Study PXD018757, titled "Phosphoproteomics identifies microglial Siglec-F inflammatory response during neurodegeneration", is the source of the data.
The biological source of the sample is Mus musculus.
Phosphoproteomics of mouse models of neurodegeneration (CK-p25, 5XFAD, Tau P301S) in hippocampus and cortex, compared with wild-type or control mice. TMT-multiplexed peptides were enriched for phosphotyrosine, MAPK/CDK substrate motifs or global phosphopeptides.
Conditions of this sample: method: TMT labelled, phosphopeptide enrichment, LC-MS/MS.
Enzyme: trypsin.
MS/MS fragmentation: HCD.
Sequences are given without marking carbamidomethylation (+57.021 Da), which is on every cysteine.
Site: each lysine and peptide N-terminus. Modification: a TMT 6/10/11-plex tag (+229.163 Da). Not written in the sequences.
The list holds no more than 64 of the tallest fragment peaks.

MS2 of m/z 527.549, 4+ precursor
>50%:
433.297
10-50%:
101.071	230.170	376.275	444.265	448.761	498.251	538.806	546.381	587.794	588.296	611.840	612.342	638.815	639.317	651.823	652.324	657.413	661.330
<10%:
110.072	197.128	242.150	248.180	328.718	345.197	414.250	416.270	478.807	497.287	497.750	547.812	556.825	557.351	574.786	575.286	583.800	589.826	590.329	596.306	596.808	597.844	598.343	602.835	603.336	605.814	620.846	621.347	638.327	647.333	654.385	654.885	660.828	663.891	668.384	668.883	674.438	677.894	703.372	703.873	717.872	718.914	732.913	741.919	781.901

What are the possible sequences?
DVINRS(ph)PTQLQLGK
Estimated confidence: confident, 99%

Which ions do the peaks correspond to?
m/z 101.071: immonium Q
m/z 230.170: whole tag
m/z 242.150: QL internal
m/z 345.197: b1
m/z 376.275: y1
m/z 414.250: b5(2+)
m/z 416.270: a2
m/z 433.297: y2
m/z 444.265: b2
m/z 448.761: b6-H3PO4(2+)
m/z 497.287: b7-H3PO4(2+)
m/z 497.750: b6(2+)
m/z 498.251: b6(2+)+i
m/z 546.381: y3
m/z 547.812: b8-H3PO4(2+)
m/z 557.351: b3
m/z 587.794: b8-H2O(2+)
m/z 588.296: b8-H2O(2+)+i
m/z 611.840: b9-H3PO4(2+)
m/z 651.823: b9-H2O(2+)
m/z 652.324: b9-H2O(2+)+i
m/z 657.413: y4-NH3
m/z 660.828: b9(2+)
m/z 668.384: b10-H3PO4(2+)
m/z 668.883: b10-H3PO4(2+)+i
m/z 674.438: y4

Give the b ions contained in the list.
b1, b2, b3, b5, b6 and b9.

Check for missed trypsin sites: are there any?
Count: 1. Location: after R5.

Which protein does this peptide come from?
Rho GTPase-activating protein 32 (Arhgap32, Q811P8), residues 947 to 960.